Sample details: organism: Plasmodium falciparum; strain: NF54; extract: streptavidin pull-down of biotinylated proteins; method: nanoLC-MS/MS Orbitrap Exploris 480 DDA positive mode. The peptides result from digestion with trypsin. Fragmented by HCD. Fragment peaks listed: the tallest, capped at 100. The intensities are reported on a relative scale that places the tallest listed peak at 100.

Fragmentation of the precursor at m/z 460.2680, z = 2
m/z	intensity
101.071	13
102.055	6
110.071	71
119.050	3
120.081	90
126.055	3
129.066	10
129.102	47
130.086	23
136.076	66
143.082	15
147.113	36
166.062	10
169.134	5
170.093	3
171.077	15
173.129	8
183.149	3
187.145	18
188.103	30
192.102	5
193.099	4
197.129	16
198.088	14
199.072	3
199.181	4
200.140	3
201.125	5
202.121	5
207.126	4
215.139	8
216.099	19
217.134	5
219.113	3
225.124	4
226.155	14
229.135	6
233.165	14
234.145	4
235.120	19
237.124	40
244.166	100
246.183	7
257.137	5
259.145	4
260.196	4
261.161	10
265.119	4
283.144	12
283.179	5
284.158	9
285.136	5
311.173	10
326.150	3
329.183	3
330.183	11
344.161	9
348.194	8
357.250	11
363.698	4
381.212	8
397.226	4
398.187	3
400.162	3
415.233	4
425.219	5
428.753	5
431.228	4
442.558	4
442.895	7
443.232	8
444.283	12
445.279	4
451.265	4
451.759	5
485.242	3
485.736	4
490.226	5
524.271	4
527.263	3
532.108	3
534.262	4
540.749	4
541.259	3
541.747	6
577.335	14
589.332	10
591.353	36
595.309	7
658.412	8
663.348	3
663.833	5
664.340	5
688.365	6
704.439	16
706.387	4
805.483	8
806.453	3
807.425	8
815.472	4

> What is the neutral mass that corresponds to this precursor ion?
That works out to 918.521 Da: (m/z − 1.00728) × 2.

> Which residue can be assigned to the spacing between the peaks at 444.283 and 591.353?
The observed gap, 147.070, agrees with the residue mass of phenylalanine (F), 147.068.

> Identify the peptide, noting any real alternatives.
NTIFSIPK
Confidence: 0.99

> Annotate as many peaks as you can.
| m/z | ion |
|---|---|
| 147.113 | y1 |
| 244.166 | y2 |
| 357.250 | y3 |
| 444.283 | y4 |
| 591.353 | y5 |
| 704.439 | y6 |
| 805.483 | y7 |
| 216.099 | b2 |
| 329.183 | b3 |
| 129.102 | y1-H2O |
| 130.086 | y1-NH3 |
| 226.155 | y2-H2O |
| 198.088 | b2-H2O |
| 199.072 | b2-NH3 |
| 311.173 | b3-H2O |
| 188.103 | a2 |
| 451.265 | prec-H2O^2 |
| 451.759 | prec-NH3^2 |
| 330.183 | internal IFS-H2O |
| 348.194 | internal IFS |
| 120.081 | F immonium |

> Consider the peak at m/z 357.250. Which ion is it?
m/z 357.250 corresponds to y3, i.e. the last 3 residues (IPK), charge 1+.

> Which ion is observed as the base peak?
m/z 244.166 corresponds to y2, i.e. the last 2 residues (PK), charge 1+.